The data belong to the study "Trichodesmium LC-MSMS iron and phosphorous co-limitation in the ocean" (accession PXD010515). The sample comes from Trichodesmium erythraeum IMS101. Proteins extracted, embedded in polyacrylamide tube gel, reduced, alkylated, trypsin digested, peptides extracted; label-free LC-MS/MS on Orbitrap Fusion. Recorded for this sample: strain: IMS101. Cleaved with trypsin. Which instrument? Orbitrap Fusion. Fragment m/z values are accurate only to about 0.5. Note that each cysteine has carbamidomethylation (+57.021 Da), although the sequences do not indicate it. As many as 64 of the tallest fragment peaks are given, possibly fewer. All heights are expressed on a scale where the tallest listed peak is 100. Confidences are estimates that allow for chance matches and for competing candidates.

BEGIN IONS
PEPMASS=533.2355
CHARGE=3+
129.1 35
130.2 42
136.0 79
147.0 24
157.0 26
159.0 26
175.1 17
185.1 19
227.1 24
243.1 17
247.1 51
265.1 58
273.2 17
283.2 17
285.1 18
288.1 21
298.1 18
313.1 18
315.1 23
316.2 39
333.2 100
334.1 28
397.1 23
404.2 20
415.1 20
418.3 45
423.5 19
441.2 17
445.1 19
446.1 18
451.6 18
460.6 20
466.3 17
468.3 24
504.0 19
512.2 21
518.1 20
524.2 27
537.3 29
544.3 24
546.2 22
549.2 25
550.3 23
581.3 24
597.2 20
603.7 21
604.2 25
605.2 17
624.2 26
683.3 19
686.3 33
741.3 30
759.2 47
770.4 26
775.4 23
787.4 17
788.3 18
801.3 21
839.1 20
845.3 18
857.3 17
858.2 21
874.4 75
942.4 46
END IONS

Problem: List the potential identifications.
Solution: EYVDGSFNHTDWK
Confidence in the match: secure, 99%

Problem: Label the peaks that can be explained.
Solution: y1-H2O at 129.1, imm(Y) at 136.0, y1 at 147.0, imm(W) at 159.0, a2 at 265.1, y2-H2O at 315.1, y2 at 333.2, y9++ or b5-H2O at 546.2, y4 at 549.2, y10++ at 603.7, y5 at 686.3

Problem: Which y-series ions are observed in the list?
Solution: y1, y2, y4, y5 and y10.